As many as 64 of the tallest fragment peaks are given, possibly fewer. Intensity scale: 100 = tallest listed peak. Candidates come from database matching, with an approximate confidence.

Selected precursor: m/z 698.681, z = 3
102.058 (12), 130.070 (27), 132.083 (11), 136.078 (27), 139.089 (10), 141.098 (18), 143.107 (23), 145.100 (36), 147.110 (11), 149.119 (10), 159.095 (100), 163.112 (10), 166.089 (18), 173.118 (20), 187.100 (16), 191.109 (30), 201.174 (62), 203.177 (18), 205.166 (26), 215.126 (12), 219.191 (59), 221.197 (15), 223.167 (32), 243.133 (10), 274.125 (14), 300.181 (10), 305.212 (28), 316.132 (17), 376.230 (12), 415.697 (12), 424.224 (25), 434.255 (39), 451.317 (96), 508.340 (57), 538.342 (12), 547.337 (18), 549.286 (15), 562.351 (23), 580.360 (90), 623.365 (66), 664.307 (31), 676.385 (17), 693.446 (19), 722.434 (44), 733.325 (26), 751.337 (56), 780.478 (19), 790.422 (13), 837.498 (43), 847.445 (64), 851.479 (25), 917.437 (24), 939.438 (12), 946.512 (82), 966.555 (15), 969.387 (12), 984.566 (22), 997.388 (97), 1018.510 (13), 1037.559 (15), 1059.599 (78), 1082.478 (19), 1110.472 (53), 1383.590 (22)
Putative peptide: [iTRAQ8plex]-EDDSPC[Methylthio]IFGSIEK[iTRAQ8plex] (prob. 99%)
Mods: an iTRAQ 8-plex tag on the N-terminus, methylthio (MMTS) blocking on C6 and an iTRAQ 8-plex tag on K13 | Formula: C76[13C]14H144N20[15N]2O30S2 | Calculated monoisotopic mass: 2093.0271 Da | Explained intensity: 36% | Bonds covered: 11 of 12 | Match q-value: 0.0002 | Source protein: NAD-dependent epimerase/dehydratase domain-containing protein (LLUT_LOCUS35058, A0AAV1YJ27) | Residues: 168-180 | Measured neutral mass: 2093.021 Da | Stretches of unproven order: P5-C6
Interpreted peaks: b6 997.388 | y1 451.317 | y2 580.360 | b4 751.337 | b7 1110.472 | y5 837.498 | b1 434.255 | b3 664.307 | whole tag 305.212 | b4-H2O 733.325 | y2-H2O 562.351 | b10-H2O 1383.590 | y6 984.566 | y3 693.446 | y4 780.478 | a7 1082.478 | b2 549.286 | y6-H2O 966.555

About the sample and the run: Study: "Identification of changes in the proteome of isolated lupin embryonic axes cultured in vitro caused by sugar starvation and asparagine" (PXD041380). The study covers Lupinus albus and Lupinus mutabilis. Sample details: material: embryonic axes; time: 96 h in vitro culture; medium: Heller medium. Digested with trypsin. Acquisition was done on Q Exactive.